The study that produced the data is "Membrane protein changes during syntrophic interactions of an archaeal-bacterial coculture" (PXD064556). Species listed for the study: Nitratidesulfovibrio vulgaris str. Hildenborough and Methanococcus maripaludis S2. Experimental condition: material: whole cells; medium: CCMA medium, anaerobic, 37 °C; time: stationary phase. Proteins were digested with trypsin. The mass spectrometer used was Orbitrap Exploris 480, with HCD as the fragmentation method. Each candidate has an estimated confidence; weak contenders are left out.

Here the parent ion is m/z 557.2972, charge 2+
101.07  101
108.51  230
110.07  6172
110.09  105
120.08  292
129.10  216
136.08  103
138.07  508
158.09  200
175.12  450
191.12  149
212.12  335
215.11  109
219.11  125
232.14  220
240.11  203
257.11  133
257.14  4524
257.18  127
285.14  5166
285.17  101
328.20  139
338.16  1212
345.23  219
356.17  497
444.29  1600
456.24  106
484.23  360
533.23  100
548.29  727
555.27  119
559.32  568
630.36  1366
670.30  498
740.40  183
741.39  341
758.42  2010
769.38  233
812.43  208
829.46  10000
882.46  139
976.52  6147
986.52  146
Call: HFAQADVLGR [very strong, 99%]
Modifications: none
Calculated mass: 1112.5727 Da
Mass error: +6.4 ppm
Explained intensity: 94%
Bonds covered: 9 of 9
Protein match: Indolepyruvate oxidoreductase subunit IorA (DVU_1951, Q72AP1)
Residues: 215-224
Residues whose order the peaks leave open: none
Annotated peaks: y8 at 829.46, immonium H at 110.07, y9 at 976.52, b2 at 285.14, a2 at 257.14, y7 at 758.42, y4 at 444.29, y6 at 630.36, b3-H2O at 338.16, precursor-H2O^2+ at 548.29, y5 at 559.32, b6 at 670.30, b3 at 356.17, y1 at 175.12, b4 at 484.23, y7-NH3 at 741.39, immonium F at 120.08, y2 at 232.14, y3 at 345.23, y8-NH3 at 812.43, y1-NH3 at 158.09, y7-H2O at 740.40, internal FA-CO at 191.12, y3-NH3 at 328.20, internal FA at 219.11, b5 at 555.27, y2-NH3 at 215.11, a4 at 456.24, immonium Q at 101.07